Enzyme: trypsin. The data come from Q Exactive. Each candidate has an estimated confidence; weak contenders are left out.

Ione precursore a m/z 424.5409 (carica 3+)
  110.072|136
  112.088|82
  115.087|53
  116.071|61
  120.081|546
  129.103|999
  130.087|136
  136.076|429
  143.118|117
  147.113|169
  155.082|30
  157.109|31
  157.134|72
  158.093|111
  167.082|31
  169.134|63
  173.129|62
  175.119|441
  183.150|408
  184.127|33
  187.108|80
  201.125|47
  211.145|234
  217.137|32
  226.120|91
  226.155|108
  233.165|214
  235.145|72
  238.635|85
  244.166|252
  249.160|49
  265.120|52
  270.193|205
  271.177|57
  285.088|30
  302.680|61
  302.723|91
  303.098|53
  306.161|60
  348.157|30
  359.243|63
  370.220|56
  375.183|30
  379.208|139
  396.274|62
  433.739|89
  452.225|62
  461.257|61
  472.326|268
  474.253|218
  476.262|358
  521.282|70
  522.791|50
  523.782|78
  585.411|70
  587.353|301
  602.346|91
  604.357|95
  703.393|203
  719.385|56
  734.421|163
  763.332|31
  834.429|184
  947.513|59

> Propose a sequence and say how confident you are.
M[+15.9949]EYLDKPGFR (very strong, 99%)

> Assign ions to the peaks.
* 112.088 = imm R-NH3
* 120.081 = imm F
* 136.076 = imm Y
* 157.109 = y1-H2O+
* 158.093 = y1-NH3+
* 175.119 = y1+
* 238.635 = y4++
* 302.680 = y5++
* 379.208 = y3+
* 476.262 = y4+
* 604.357 = y5+
* 719.385 = y6+